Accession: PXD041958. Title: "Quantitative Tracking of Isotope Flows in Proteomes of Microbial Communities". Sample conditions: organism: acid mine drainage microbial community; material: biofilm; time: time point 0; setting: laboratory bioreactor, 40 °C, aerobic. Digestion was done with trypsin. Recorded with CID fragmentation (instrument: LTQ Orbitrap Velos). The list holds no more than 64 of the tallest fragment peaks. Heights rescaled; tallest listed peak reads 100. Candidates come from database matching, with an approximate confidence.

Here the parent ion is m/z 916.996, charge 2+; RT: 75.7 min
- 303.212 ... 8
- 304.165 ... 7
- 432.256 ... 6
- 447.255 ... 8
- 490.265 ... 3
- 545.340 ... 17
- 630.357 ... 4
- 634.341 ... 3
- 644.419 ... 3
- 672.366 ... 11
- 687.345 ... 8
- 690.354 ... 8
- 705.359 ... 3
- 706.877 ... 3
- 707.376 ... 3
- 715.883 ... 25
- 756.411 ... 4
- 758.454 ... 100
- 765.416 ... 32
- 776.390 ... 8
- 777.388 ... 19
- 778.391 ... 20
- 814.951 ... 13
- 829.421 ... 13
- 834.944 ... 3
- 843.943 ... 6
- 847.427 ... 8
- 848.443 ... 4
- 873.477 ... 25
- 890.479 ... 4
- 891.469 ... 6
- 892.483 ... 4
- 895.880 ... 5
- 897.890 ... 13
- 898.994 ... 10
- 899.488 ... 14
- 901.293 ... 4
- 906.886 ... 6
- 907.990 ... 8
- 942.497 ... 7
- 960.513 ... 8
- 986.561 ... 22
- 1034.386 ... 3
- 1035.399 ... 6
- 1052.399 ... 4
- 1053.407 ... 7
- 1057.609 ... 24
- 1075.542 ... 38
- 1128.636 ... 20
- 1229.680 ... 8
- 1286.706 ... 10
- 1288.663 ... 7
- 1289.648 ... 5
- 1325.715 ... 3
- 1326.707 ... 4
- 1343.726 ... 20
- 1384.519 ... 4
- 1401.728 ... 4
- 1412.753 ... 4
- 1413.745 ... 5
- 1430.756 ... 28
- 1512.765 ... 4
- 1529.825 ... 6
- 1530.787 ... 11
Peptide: GFVVSGGTAALDNVIERK [0.99]
Formula: C80H133N23O26; Calculated monoisotopic mass: 1831.9792 Da; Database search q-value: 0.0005; Order taken from the database: G1-F2, N13-V14
Explained peaks:
mz,ion
303.212,y2
304.165,b3
432.256,y3
490.265,b5
545.340,y4
672.366,y13^2
687.345,b8-H2O
705.359,b8
706.877,y14-H2O^2
707.376,y14-NH3^2
715.883,y14^2
756.411,y15-H2O^2
758.454,y6
765.416,y15^2
776.390,b9
814.951,y16^2
829.421,b10-H2O
834.944,b17-H2O^2
843.943,b17^2
847.427,b10
873.477,y7
907.990,prec-H2O^2
942.497,b11-H2O
960.513,b11
986.561,y8
1075.542,b12
1128.636,y10
1229.680,y11
1286.706,y12
1325.715,y13-H2O
1326.707,y13-NH3
1343.726,y13
1401.728,b15
1412.753,y14-H2O
1413.745,y14-H2O isotope
1430.756,y14
1512.765,b16-H2O
1529.825,y15
1530.787,b16